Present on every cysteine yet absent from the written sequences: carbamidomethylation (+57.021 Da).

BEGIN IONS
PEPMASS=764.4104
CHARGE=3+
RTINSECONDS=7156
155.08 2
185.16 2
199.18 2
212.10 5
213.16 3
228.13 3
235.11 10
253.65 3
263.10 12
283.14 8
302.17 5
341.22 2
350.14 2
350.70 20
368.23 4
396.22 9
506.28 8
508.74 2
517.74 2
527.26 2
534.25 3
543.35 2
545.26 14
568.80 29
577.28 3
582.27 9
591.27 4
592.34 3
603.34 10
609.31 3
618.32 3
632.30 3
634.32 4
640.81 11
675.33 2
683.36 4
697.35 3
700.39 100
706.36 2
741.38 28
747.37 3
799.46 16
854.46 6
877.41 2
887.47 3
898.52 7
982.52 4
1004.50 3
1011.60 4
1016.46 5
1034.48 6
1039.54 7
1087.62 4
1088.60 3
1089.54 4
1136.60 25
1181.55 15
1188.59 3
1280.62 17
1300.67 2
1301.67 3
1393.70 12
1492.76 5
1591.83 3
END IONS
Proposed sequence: KVENFEEGTFVLVVPPPPHR, high, 99%
PTMs: none | Elemental formula: C107H163N27O29 | Theoretical neutral mass: 2290.2110 Da | Explained intensity: 56% | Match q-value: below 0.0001 | Protein: Flavocytochrome C sulfide dehydrogenase (dhsU, O66598) | Location: 184-203 | Observed mass: 2290.209 Da | Residues the ladder does not order: K1-F5, E7-T9, P17-R20
Identified fragments: 700.39 y6, 350.70 y6 2+, 1280.62 b11, 799.46 y7, 1181.55 b10, 1393.70 b12, 640.81 b11 2+, 603.34 y5, 582.27 b10-H2O 2+, 506.28 y4, 898.52 y8, 1034.48 b9, 302.17 y5 2+, 1492.76 b13, 1016.46 b9-H2O, 591.27 b10 2+, 683.36 y6-NH3, 1011.60 y9, 213.16 internal VL, 618.32 b5, 697.35 b12 2+, 253.65 y4 2+, 632.30 b11-NH3 2+, 747.37 b6, 1591.83 b14, 508.74 b9-H2O 2+, 185.16 internal VL-CO, 517.74 b9 2+
Probably mixed in: DFMPGGALPVPEGDK (2+, m/z 765.37): 263.10 b2, 545.26 y5, 741.38 y7, 854.46 y8, 982.52 y10, 1039.54 y11, 1136.60 y12

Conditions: organism=Aquifex aeolicus. Recorded for this sample: strain: VF5; material: cells; medium: SME mineral medium with thiosulfate under H2/CO2; time: late exponential phase; extract: total protein extract (5% SDS), S-Trap digestion. Peptides were produced with trypsin as the protease. MS2 spectra: HCD, acquired on Q Exactive.